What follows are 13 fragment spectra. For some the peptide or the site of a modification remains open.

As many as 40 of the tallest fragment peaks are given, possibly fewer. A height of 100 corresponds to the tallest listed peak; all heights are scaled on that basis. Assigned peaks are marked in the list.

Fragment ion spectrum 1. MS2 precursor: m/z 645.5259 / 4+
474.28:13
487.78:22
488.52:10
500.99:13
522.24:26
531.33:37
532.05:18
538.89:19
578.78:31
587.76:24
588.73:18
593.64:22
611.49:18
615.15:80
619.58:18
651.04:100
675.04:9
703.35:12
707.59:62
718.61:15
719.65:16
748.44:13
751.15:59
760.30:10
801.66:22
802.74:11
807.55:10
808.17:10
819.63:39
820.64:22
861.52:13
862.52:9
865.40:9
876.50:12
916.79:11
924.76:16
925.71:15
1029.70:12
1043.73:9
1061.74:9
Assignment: unassigned

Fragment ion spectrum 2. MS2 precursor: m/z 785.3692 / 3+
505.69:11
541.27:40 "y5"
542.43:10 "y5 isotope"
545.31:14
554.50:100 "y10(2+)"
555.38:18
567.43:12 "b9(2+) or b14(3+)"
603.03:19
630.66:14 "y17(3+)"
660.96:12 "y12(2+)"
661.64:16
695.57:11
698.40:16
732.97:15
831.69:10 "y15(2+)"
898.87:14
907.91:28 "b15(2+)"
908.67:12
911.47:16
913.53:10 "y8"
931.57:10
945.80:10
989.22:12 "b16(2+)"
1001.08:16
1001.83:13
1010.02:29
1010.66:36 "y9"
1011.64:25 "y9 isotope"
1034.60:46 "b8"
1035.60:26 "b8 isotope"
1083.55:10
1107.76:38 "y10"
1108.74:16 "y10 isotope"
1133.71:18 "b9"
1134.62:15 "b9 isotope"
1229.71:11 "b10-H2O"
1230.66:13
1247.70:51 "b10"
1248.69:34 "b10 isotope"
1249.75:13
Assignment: [+42.0106]-FFEARPEDVNPPKEDYGSSK
Est. probability: 35%
Other possibilities: something unlisted 65%

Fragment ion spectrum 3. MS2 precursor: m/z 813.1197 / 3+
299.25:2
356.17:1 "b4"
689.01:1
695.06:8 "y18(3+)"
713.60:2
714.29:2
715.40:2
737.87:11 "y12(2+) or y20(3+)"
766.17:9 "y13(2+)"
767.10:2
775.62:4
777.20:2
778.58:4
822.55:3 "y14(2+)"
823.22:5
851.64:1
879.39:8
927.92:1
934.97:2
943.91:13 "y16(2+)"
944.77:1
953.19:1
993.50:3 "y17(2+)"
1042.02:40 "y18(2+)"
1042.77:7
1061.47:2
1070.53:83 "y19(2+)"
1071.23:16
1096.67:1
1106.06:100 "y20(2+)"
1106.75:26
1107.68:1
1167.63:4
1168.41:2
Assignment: NLAGPVEIIGNIM[+57.0215]EISNLLNKK
Est. probability: 15%
Other possibilities: NLAGPVEIIGNIME[+57.0215]ISNLLNKK 10%; NLAGPVEIIGNIMEISNLLNK[+57.0215]K 10%; something unlisted 65%
The site of the modification is ambiguous.

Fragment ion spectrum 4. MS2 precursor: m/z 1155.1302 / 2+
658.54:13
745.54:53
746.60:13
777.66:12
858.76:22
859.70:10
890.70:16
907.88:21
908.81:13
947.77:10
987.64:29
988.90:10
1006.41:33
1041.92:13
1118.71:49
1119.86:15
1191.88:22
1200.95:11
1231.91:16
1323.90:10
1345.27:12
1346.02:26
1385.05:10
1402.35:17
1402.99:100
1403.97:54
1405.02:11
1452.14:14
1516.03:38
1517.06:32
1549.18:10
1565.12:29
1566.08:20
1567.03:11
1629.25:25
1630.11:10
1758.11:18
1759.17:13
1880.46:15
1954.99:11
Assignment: unassigned

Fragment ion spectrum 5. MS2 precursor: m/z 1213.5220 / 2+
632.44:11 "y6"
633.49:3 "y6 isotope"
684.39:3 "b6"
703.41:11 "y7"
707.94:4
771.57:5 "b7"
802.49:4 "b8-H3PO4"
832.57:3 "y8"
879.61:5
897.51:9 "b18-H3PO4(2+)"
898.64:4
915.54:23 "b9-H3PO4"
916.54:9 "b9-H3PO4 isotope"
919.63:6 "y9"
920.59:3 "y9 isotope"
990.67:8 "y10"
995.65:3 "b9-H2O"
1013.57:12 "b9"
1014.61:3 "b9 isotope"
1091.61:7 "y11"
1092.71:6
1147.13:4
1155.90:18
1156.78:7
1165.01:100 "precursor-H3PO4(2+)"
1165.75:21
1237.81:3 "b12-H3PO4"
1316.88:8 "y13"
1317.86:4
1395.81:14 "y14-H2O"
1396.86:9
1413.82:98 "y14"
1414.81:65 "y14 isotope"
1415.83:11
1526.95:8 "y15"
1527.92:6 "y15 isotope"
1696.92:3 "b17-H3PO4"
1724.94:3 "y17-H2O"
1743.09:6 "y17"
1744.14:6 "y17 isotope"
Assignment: GSKS[+79.9663]EDSELPPQTASEAPSEGSR
Est. probability: 50%
Other possibilities: GS[+79.9663]KSEDSELPPQTASEAPSEGSR 30%; GSKSEDS[+79.9663]ELPPQTASEAPSEGSR 15%
The site of the modification is ambiguous.
Protein: SH3 and PX domain-containing protein 2A (SH3PXD2A, Q5TCZ1)

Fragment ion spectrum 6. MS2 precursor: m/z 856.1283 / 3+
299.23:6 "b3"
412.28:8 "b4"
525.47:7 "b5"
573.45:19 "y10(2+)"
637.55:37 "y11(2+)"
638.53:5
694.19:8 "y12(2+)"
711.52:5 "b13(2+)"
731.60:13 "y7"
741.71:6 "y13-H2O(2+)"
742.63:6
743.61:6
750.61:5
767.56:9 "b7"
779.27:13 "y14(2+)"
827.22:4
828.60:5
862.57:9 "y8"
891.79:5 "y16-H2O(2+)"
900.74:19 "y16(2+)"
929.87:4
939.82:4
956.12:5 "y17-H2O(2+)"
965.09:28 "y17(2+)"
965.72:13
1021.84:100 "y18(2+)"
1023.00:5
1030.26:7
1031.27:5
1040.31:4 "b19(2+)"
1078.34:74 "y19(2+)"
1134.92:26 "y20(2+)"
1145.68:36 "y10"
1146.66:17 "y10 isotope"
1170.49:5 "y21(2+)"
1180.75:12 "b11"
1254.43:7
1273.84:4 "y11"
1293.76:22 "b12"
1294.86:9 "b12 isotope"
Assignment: [+42.0106]-QGALLLEQDGIIKPWMGGEISLR
Est. probability: 90%
Elemental formula: C115H188N30O34S
Share of listed intensity explained: 87%
Bonds covered: 13 of 22
Protein: Bifunctional ligase/repressor BirA (birA, P06709)
Residues the ladder does not order: Q1-G2, Q8-D9, G10-I11, P14-W15, G17-E19, I20-R23

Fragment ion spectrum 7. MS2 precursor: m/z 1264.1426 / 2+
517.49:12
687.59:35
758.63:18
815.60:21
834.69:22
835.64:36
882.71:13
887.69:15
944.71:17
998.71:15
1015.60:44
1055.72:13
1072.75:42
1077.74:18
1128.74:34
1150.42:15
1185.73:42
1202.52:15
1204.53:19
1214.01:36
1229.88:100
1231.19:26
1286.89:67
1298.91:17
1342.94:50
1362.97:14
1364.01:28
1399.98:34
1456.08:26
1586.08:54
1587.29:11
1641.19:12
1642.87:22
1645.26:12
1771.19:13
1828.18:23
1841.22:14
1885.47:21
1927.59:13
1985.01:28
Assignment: unassigned

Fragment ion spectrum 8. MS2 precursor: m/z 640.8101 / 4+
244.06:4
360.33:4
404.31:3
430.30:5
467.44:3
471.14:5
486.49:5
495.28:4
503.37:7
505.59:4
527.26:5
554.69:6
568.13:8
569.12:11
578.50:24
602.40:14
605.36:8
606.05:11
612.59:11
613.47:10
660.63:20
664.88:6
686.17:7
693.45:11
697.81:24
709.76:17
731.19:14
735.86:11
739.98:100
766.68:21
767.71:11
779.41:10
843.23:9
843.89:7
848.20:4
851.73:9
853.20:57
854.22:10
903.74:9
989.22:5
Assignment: unidentified

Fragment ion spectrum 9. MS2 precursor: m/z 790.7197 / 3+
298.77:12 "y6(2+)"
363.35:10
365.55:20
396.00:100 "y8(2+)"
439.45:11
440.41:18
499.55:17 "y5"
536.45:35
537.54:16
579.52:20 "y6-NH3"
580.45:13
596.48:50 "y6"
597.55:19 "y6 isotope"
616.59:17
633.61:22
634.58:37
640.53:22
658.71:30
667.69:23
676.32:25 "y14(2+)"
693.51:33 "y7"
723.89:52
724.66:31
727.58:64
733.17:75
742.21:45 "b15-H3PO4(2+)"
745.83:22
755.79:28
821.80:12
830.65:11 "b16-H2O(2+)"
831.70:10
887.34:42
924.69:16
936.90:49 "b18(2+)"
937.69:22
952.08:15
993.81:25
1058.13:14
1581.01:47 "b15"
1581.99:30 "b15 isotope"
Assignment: TLSS[+79.9663]PSNRPSGETSVPPPPAVGR
Est. probability: 25%
Other possibilities: TLS[+79.9663]SPSNRPSGETSVPPPPAVGR 5%; T[+79.9663]LSSPSNRPSGETSVPPPPAVGR 5%; something unlisted 65%
The site of the modification is ambiguous.

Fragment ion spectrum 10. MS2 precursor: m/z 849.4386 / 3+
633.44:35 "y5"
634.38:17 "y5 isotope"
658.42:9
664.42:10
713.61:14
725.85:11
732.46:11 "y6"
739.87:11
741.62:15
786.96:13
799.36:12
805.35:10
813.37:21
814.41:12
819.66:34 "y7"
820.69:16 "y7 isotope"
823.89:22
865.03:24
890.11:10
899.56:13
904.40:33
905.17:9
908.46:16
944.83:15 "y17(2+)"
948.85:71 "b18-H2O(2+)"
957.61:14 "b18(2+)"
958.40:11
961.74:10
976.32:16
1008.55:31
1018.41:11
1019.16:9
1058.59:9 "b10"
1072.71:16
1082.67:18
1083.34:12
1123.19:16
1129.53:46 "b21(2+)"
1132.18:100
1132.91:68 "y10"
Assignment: [+42.0106]-FLTALAQDGVINEEALSVTELDR
Est. probability: 30%
Other possibilities: something unlisted 70%

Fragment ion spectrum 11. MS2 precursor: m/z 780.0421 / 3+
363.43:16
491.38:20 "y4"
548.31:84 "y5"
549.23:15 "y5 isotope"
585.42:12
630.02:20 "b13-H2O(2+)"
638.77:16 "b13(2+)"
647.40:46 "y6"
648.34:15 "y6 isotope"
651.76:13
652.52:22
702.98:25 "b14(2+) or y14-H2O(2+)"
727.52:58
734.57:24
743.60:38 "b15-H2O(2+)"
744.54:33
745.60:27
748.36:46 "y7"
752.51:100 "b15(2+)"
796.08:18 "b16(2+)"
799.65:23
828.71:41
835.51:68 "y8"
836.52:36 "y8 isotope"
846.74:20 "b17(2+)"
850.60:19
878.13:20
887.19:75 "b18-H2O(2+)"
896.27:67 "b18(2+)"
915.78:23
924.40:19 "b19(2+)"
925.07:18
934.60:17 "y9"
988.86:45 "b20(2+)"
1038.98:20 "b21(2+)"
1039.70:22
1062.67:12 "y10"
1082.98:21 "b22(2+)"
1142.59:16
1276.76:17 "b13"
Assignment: KGALETDNSN[+0.9840]SSAQVSTVGQTSR
Est. probability: 40%
Other possibilities: KGALETDN[+0.9840]SNSSAQVSTVGQTSR 40%; something unlisted 20%
The site of the modification is ambiguous.

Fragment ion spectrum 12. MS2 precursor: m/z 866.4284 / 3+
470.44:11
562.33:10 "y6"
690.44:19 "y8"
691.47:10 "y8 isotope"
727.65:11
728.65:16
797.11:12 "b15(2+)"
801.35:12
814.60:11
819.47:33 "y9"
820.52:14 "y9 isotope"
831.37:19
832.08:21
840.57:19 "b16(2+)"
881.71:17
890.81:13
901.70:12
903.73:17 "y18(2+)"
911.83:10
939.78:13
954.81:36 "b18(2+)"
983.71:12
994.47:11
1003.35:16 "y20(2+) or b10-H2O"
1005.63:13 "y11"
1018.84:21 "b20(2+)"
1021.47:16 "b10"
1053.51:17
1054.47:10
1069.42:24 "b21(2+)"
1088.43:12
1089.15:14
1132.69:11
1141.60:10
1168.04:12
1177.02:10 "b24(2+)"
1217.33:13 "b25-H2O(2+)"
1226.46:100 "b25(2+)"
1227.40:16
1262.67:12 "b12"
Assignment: N[+0.9840]GFSSVQATQLQTTQSVEGATGSAVK
Est. probability: 55%
Other possibilities: NGFSSVQATQ[+0.9840]LQTTQSVEGATGSAVK 15%; NGFSSVQ[+0.9840]ATQLQTTQSVEGATGSAVK 10%; something unlisted 20%
The site of the modification is ambiguous.

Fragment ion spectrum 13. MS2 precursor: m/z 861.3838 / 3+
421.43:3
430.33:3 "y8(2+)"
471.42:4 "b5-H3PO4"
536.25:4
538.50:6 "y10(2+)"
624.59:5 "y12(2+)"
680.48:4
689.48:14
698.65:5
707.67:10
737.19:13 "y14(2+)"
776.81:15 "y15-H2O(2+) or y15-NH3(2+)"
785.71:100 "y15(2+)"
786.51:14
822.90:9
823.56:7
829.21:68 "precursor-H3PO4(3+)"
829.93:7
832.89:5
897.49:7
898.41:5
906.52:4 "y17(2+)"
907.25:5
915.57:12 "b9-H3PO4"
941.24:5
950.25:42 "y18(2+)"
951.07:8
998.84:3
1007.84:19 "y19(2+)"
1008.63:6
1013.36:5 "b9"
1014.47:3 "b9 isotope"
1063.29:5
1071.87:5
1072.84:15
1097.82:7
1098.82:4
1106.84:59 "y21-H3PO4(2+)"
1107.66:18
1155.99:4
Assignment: GSKS[+79.9663]EDSELPPQTASEAPSEGSRR
Est. probability: 55%
Other possibilities: GS[+79.9663]KSEDSELPPQTASEAPSEGSRR 40%
The site of the modification is ambiguous.
Protein: SH3 and PX domain-containing protein 2A (SH3PXD2A, Q5TCZ1)

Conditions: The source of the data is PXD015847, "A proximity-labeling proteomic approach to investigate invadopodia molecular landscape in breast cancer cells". Sample origin: Homo sapiens. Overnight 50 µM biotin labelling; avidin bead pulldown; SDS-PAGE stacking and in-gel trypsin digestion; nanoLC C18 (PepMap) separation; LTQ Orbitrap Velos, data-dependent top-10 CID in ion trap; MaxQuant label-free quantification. The digestion used trypsin. Note that the instrument was LTQ Orbitrap Velos. Fragment masses are of low resolution, good to about 0.5 m/z.